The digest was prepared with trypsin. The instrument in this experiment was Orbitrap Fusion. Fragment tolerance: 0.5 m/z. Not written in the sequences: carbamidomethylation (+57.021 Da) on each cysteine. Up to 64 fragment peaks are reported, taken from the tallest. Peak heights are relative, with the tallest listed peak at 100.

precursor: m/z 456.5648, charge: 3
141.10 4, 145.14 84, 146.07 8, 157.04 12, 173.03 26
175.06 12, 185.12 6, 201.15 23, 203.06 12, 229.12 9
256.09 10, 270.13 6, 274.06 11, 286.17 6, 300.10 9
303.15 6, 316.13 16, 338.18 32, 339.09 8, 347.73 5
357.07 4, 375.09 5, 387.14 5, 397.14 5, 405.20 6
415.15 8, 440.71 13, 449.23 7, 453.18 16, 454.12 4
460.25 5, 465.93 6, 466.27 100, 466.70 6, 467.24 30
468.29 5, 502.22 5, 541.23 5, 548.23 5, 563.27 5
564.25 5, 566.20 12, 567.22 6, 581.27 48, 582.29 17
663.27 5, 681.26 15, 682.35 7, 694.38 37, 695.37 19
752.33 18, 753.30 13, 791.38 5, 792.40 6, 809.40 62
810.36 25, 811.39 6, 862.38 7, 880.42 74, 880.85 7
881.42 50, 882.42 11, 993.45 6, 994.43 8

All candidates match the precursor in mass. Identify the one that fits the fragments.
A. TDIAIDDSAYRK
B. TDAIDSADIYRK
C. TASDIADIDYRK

TASDIADIDYRK, option C. Matching the b and y ions to the spectrum gives 2 for A, 5 for B and 12 for C.

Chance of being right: 99%
Fragment ions: 303.15: y2, 466.27: y3, 581.27: y4, 694.38: y5, 347.73: y5 2+, 809.40: y6, 405.20: y6 2+, 880.42: y7, 440.71: y7 2+, 993.45: y8, 173.03: b2, 375.09: b4, 286.17: y2-NH3, 449.23: y3-NH3, 563.27: y4-H2O, 791.38: y6-H2O, 792.40: y6-NH3, 862.38: y7-H2O, 357.07: b4-H2O, 541.23: b6-H2O, 145.14: a2, 460.25: a5, 582.29: y4 M+1, 695.37: y5 M+1, 810.36: y6 M+1